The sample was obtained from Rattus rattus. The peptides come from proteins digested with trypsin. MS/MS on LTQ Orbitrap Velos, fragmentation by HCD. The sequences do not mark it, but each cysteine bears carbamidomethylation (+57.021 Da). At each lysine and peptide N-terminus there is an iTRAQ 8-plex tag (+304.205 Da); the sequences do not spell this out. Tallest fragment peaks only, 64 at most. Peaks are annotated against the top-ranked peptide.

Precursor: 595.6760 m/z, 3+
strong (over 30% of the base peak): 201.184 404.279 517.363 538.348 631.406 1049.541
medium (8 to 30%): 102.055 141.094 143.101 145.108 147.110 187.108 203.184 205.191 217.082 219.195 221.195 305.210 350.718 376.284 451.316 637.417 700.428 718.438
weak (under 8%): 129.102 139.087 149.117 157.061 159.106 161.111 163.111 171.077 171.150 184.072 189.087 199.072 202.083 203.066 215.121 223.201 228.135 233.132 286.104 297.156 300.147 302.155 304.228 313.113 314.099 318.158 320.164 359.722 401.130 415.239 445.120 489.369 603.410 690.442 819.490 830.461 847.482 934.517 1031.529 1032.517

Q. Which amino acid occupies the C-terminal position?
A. Lysine (K)

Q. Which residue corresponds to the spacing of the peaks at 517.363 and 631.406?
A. gap=114.043; residue=asparagine (N); residue mass=114.043

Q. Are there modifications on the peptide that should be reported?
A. No, nothing to report.

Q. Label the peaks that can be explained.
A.
451.316  y1 +K
538.348  y2 +S
637.417  y3 +V
404.279  b1 +V
517.363  b2 +L
631.406  b3 +N
718.438  b4 +S
847.482  b5 +E
934.517  b6 +S
1049.541  b7 +D
700.428  b4-H2O
830.461  b5-NH3
1031.529  b7-H2O
1032.517  b7-NH3
376.284  a1
489.369  a2
603.410  a3
690.442  a4
819.490  a5
184.072  NS-H2O internal
187.108  VS internal
189.087  SE-CO internal
199.072  SE-H2O internal
202.083  NS internal
203.066  SD internal
217.082  SE internal
228.135  LN internal
102.055  immonium E
305.210  cleaved tag

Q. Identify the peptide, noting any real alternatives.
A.
#1 VLNSESDVVSK (0.99)